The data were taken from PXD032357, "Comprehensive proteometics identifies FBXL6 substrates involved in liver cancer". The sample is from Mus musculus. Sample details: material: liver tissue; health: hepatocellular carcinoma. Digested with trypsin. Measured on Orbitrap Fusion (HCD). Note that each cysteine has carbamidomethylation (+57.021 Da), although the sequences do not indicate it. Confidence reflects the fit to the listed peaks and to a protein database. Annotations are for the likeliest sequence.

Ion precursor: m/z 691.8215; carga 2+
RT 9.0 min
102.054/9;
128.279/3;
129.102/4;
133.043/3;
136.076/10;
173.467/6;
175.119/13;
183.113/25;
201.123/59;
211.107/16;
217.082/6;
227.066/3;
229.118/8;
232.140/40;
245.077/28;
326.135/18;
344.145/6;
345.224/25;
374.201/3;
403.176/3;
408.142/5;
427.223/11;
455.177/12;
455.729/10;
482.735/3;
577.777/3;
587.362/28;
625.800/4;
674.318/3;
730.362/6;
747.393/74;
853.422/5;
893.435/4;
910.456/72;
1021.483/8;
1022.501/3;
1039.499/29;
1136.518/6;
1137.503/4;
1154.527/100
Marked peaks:
* 175.119 = y1+
* 232.140 = y2+
* 345.224 = y3+
* 587.362 = y4+
* 747.393 = y5+
* 374.201 = y5++
* 910.456 = y6+
* 455.729 = y6++
* 1039.499 = y7+
* 1154.527 = y8+
* 229.118 = b2+
* 344.145 = b3+
* 730.362 = y5-NH3+
* 893.435 = y6-NH3+
* 1021.483 = y7-H2O+
* 1136.518 = y8-H2O+
* 1137.503 = y8-NH3+
* 211.107 = b2-H2O+
* 326.135 = b3-H2O+
* 455.177 = b4-H2O+
* 102.054 = a1+
* 201.123 = a2+
* 217.082 = internal DE-CO
* 227.066 = internal DE-H2O
* 245.077 = internal DE
* 403.176 = internal CK[GG]
* 408.142 = internal DEY
* 133.043 = imm C(cam)
* 136.076 = imm Y
Candidate sequences: {"EVDEYCK[GG]IGR": "confident, 99%"}
Modifications: a diglycine remnant of ubiquitin on K7 | Theoretical neutral mass: 1381.6296 Da | Explained intensity: 89% | From protein: Sorbitol dehydrogenase (Sord, Q64442) | Taxon: Mus musculus | Neutral mass: 1381.628 Da | Order taken from the database: E1-V2